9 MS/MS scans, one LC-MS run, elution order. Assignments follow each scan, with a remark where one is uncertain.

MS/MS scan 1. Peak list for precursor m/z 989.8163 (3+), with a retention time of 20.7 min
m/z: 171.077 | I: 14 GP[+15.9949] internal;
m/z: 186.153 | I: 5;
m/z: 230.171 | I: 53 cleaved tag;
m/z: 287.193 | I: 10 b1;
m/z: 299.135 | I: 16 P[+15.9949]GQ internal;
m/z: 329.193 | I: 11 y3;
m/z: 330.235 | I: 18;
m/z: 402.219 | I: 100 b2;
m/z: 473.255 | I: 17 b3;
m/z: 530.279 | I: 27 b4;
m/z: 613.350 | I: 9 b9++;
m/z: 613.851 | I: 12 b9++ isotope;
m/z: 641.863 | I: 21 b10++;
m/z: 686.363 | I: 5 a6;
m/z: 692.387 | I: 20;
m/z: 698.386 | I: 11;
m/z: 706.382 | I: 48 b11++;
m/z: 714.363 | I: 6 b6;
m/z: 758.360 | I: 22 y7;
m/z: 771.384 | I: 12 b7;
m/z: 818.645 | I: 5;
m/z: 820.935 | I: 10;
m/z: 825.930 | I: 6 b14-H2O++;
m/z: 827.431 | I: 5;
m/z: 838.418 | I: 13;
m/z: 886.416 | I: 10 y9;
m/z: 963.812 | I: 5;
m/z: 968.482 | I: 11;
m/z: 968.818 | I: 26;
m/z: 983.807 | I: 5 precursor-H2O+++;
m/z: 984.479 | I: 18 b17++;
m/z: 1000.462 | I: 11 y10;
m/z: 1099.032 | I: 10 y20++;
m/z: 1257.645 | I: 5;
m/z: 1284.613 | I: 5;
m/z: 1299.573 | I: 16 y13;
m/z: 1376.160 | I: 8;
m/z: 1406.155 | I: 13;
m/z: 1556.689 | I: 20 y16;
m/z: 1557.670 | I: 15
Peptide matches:
1. [+229.1629]-GDAGP[+15.9949]AGPK[+229.1629]GEP[+15.9949]GSP[+15.9949]GENGAP[+15.9949]GQMGPR [50%]
2. [+229.1629]-GDAGP[+15.9949]AGPK[+229.1629]GEP[+15.9949]GSP[+15.9949]GENGAPGQM[+15.9949]GPR [25%]
Localization is not certain.

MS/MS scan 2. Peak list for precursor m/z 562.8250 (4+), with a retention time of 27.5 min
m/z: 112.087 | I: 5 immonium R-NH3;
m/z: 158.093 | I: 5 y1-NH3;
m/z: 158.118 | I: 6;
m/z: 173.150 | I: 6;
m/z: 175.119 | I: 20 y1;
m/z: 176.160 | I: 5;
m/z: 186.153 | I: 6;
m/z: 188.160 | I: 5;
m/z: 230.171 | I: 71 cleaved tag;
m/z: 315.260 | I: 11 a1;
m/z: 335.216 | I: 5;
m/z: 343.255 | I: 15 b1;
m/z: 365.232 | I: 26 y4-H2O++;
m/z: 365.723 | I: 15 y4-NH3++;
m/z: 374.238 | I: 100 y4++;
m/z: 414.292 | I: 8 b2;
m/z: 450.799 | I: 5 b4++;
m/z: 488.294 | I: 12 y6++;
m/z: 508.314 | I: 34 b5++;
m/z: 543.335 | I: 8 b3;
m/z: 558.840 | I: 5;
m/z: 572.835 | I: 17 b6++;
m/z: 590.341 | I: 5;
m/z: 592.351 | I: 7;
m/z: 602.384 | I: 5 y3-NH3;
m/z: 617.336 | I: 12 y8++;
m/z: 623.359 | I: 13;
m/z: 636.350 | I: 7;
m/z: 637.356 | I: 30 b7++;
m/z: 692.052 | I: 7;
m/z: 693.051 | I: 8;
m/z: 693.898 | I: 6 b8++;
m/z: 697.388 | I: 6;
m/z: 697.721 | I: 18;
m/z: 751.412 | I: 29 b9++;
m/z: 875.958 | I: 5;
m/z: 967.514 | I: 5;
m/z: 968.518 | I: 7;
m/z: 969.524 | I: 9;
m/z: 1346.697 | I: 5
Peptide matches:
1. [+229.1629]-IAEK[+229.1629]DEEIDQSK[+229.1629]R [75%]

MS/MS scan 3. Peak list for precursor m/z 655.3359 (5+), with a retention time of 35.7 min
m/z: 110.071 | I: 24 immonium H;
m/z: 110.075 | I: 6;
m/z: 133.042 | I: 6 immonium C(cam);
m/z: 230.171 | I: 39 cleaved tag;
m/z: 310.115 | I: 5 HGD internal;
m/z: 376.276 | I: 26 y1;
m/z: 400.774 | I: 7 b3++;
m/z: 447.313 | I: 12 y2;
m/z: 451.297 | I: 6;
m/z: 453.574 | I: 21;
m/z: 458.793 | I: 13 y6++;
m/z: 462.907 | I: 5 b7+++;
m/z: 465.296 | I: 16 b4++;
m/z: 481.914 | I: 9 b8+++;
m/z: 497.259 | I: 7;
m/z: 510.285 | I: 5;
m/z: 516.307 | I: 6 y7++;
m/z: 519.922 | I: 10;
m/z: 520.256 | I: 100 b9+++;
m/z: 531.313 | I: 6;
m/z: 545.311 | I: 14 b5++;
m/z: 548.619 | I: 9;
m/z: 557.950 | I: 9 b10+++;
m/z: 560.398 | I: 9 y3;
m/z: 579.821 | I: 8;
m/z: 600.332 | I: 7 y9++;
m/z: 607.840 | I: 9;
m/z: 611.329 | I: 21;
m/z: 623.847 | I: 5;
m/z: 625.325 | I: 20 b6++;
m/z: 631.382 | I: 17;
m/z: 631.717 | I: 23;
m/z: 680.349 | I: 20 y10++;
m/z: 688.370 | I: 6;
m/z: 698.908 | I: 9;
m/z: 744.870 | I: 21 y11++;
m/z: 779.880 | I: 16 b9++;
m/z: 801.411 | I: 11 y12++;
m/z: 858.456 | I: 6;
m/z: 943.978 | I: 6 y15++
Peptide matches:
1. [+229.1629]-VNK[+229.1629]EC[+57.0215]C[+57.0215]HGDLLEC[+57.0215]AD[-18.0106]DRAELAK[+229.1629] [70%]
2. [+229.1629]-VNK[+229.1629]EC[+57.0215]C[+57.0215]HGDLLEC[+57.0215]ADD[-18.0106]RAELAK[+229.1629] [15%]
Localization is not certain.

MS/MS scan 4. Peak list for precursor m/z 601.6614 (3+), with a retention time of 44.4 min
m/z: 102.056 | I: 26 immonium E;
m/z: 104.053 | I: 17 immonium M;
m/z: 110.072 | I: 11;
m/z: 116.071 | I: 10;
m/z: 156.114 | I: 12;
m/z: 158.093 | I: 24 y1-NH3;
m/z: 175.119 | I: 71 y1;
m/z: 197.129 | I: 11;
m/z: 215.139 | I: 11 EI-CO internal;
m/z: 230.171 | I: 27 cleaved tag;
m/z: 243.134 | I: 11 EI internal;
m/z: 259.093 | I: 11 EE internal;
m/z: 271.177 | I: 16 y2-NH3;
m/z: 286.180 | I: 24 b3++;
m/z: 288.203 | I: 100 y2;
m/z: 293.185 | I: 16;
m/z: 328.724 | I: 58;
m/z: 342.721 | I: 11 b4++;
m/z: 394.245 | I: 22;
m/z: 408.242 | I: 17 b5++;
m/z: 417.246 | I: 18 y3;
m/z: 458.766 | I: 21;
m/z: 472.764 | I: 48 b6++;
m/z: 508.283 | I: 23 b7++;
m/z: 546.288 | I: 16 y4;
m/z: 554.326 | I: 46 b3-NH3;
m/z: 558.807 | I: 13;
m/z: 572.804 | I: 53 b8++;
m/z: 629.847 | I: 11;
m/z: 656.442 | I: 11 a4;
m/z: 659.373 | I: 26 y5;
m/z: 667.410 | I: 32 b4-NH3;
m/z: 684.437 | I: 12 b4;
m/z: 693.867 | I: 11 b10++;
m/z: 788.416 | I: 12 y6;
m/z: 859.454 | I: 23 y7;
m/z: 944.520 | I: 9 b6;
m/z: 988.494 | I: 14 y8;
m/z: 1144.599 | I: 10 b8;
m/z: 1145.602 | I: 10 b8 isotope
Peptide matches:
1. [+229.1629]-RANLMQ[+0.9840]AEIEELR [99%]

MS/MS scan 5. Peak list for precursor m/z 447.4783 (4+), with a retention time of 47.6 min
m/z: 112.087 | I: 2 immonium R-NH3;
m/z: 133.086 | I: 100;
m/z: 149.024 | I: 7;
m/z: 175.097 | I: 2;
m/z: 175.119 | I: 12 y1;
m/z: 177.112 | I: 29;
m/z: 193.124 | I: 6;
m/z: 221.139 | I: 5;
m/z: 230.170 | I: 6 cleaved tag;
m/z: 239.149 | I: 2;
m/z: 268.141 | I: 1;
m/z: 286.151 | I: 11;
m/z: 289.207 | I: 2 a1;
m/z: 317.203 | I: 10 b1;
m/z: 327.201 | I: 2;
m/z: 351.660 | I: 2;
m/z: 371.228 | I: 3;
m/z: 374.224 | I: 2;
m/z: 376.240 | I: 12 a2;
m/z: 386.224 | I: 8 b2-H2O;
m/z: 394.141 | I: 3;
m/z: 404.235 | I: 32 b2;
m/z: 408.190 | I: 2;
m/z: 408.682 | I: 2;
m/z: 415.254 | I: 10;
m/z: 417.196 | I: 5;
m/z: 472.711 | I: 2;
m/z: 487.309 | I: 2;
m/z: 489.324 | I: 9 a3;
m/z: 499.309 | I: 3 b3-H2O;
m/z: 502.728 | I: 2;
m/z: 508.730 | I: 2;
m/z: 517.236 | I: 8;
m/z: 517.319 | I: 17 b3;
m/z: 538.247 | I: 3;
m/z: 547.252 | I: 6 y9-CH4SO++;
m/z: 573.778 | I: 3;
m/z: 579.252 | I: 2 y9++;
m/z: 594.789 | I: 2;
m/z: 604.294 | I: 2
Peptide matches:
1. [+229.1629]-SSLLAENQILM[+15.9949]ER + a calcium ion in place of two protons (+37.947 Da) (site open) [40%]

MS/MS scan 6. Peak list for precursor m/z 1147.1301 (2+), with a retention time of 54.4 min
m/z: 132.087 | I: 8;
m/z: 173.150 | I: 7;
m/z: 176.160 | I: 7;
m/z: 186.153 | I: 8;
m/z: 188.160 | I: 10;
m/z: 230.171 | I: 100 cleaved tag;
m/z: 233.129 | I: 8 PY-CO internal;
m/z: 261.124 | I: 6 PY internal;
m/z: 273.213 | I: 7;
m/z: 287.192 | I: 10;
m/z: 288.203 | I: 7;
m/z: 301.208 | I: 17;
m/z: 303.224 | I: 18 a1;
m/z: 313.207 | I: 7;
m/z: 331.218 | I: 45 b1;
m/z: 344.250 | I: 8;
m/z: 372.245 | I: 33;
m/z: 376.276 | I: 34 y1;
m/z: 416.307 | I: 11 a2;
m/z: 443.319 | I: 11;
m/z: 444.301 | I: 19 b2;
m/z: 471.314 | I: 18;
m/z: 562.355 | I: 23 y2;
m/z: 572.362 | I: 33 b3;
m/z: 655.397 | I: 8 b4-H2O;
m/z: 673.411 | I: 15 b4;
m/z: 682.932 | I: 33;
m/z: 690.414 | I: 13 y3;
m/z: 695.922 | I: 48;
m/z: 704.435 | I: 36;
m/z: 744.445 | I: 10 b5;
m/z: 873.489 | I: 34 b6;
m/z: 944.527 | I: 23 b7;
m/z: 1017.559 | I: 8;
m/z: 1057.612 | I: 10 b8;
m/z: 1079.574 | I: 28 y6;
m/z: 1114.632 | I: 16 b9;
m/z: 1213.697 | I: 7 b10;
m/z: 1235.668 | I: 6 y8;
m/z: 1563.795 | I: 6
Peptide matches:
1. [+229.1629]-TIQTAEALGVPYEQWK[+229.1629] at M+1 [90%]

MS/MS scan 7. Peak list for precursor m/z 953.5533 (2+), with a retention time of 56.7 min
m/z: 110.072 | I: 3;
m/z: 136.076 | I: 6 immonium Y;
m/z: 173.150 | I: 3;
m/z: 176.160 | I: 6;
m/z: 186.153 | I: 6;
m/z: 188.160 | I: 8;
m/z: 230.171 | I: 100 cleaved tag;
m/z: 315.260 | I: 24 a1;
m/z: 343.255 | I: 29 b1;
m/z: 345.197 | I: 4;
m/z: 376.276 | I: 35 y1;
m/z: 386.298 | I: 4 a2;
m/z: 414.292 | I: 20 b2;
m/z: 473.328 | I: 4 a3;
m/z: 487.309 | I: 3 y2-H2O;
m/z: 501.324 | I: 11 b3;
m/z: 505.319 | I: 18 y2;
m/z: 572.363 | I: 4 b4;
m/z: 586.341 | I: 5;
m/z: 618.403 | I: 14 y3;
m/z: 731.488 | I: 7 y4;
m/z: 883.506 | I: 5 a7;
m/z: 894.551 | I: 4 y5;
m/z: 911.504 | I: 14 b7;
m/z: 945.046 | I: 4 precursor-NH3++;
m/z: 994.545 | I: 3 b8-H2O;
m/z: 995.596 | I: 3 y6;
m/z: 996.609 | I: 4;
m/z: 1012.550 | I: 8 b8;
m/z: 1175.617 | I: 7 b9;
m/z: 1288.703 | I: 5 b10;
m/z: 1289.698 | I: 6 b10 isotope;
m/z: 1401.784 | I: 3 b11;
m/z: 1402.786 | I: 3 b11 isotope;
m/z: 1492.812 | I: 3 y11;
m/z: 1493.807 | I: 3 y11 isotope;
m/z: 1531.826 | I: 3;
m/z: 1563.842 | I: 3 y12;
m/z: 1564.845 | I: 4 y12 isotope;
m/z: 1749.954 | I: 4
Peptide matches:
1. [+229.1629]-LASAD[-18.0106]IETYLLEK[+229.1629] [75%]
2. [+229.1629]-LASADIE[-18.0106]TYLLEK[+229.1629] [10%]
Localization is not certain.

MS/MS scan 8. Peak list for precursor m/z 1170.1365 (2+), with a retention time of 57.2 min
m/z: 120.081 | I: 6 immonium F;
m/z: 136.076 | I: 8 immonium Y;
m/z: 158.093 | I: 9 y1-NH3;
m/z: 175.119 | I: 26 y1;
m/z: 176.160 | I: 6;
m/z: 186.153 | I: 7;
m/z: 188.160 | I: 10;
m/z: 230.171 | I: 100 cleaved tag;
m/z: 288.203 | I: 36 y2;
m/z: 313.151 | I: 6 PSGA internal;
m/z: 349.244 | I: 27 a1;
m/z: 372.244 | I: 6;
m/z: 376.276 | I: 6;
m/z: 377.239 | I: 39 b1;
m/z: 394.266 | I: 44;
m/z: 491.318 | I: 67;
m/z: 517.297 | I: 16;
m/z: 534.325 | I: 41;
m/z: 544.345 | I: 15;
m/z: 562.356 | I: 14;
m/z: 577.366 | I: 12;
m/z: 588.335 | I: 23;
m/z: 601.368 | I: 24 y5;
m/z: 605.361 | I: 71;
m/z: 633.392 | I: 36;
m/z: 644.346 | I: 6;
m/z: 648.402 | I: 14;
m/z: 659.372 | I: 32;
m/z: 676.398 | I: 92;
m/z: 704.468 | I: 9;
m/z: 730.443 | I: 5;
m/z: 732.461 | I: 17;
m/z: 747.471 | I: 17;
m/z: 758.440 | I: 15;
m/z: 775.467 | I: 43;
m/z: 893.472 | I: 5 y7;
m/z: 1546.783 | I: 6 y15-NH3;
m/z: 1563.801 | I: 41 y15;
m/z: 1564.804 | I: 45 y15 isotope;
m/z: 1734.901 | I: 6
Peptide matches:
1. [+229.1629]-FRAAVPSGASTGIYEALELR at M+2 [85%]

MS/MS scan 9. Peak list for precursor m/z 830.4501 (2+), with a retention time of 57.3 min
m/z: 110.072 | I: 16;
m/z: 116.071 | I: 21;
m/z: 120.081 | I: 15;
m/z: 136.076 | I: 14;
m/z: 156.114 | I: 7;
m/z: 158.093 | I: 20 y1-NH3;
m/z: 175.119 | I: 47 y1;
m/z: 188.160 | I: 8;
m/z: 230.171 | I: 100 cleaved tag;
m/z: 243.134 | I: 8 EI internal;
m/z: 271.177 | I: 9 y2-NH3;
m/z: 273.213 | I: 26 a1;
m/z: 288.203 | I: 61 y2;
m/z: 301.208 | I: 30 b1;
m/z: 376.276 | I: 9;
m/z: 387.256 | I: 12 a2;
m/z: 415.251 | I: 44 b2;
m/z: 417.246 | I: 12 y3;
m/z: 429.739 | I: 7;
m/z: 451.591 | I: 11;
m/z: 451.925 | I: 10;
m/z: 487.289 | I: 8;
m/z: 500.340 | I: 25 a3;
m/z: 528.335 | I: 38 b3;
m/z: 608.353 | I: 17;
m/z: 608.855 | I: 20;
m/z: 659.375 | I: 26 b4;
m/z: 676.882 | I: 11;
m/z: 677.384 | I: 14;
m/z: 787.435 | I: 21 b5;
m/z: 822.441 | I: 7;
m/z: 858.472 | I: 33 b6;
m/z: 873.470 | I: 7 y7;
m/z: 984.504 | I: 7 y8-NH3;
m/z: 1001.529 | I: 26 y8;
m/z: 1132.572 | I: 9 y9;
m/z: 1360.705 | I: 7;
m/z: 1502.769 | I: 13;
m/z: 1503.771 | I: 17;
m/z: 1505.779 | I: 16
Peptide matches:
1. [+229.1629]-ANLMQAEIE[+14.0157]ELR [65%]
2. [+229.1629]-ANLMQAE[+14.0157]IEELR [25%]
Localization is not certain.

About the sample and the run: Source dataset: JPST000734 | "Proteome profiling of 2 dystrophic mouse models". Origin (species): Mus musculus. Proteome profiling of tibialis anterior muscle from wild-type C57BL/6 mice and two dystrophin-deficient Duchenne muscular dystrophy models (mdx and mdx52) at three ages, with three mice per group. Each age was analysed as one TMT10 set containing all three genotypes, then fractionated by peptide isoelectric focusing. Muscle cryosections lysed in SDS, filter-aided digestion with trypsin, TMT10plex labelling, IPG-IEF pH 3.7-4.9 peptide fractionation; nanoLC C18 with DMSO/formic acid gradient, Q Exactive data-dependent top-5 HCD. Sample conditions: strain: C57BL/6 background; material: tibialis anterior muscle; health: mixed: healthy and Duchenne muscular dystrophy models; time: 16 weeks of age; multiplexed genotypes: wild type, mdx, mdx52 (3 mice each); fraction: IEF fraction 55. The sample was digested using trypsin. The mass spectrometer used was Q Exactive, with HCD as the fragmentation method.